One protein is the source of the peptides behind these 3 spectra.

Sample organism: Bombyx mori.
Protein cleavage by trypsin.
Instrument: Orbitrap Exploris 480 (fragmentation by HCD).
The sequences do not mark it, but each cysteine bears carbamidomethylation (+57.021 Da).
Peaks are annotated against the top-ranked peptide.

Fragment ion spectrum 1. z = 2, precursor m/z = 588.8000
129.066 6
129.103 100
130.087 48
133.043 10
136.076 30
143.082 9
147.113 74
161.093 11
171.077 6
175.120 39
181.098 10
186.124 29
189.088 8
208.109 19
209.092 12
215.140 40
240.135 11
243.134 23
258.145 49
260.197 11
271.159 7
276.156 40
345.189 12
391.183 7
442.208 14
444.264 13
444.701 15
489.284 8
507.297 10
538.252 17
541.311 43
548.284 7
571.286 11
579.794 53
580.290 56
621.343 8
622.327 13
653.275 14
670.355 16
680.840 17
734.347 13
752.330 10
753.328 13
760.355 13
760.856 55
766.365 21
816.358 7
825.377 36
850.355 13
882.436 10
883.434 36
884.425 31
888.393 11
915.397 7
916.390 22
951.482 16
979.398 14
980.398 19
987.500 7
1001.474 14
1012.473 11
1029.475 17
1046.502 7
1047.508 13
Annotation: y1 at 147.113; y2 at 276.156; y3 at 391.183; y4 at 538.252; y5 at 653.275; y6 at 766.365; y8 at 951.482; y1-H2O at 129.103; y1-NH3 at 130.087; y2-H2O at 258.145; b2-H2O at 208.109; b2-NH3 at 209.092; b5-NH3 at 507.297; b6-H2O at 621.343; b6-NH3 at 622.327; b8-H2O at 883.434; b8-NH3 at 884.425; b9-H2O at 1012.473; parent-H2O(2+) at 579.794; parent-NH3(2+) at 580.290
What it could be:
1. QPGKLDFDEK - almost certain

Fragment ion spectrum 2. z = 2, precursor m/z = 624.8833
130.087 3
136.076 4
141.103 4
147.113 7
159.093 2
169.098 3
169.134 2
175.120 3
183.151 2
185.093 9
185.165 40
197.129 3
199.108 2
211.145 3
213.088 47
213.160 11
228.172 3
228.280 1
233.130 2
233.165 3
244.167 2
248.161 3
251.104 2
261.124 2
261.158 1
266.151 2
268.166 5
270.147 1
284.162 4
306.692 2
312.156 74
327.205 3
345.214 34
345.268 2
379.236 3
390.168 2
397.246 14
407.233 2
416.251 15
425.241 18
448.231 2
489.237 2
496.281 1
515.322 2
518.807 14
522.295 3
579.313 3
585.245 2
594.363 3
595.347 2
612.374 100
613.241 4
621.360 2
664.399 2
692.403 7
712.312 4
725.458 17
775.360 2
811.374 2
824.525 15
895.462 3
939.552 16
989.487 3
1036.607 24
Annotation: y1 at 147.113; y2 at 248.161; y3 at 345.214; y4 at 416.251; y5 at 515.322; y6 at 612.374; y6(2+) at 306.692; y7 at 725.458; y8 at 824.525; y9 at 939.552; y10 at 1036.607; y10(2+) at 518.807; b2 at 213.160; b4 at 425.241; y1-NH3 at 130.087; y3-H2O at 327.205; y6-H2O at 594.363; y6-NH3 at 595.347; b4-H2O at 407.233; a2 at 185.165; a4 at 397.246; AP-CO internal at 141.103; AP internal at 169.098; VP-CO internal at 169.134; IP-CO internal at 183.151; PD-CO internal at 185.093; VP internal at 197.129; PT internal at 199.108; IP internal at 211.145; PD internal at 213.088; PVA internal at 268.166; APT internal at 270.147; VPD internal at 312.156; PDVIP internal at 522.295; PDVIPV internal at 621.360
What it could be:
1. IVPDVIPVAPTK - almost certain

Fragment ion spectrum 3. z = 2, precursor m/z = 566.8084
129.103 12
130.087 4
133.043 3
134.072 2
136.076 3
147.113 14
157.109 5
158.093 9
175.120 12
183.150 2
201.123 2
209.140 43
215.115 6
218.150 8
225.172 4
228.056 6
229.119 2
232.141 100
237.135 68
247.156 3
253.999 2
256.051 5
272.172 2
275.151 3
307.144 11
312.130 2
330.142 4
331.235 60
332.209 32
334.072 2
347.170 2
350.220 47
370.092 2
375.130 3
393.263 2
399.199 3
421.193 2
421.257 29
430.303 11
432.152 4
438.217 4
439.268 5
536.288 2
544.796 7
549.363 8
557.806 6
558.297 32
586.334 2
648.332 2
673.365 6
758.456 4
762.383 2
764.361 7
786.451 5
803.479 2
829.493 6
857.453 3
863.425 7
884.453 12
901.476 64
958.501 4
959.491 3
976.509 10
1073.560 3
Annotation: y1 at 175.120; y2 at 232.141; y3 at 347.170; y6 at 648.332; y7 at 762.383; y8 at 863.425; y9 at 976.509; b5 at 586.334; b6 at 673.365; b7 at 786.451; b8 at 901.476; b9 at 958.501; y1-H2O at 157.109; y1-NH3 at 158.093; y2-NH3 at 215.115; y3-NH3 at 330.142; y9-NH3 at 959.491; b8-NH3 at 884.453; a7 at 758.456; parent-H2O(2+) at 557.806; parent-NH3(2+) at 558.297
What it could be:
1. RLTNTSIDGR - almost certain

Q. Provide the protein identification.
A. Uncharacterized protein (101745703, A0A8R2AF86).

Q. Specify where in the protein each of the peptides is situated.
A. IVPDVIPVAPTK (13-24), QPGKLDFDEK (126-135), RLTNTSIDGR (136-145).

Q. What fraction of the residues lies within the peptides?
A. 32 of the 185 residues, or 17%.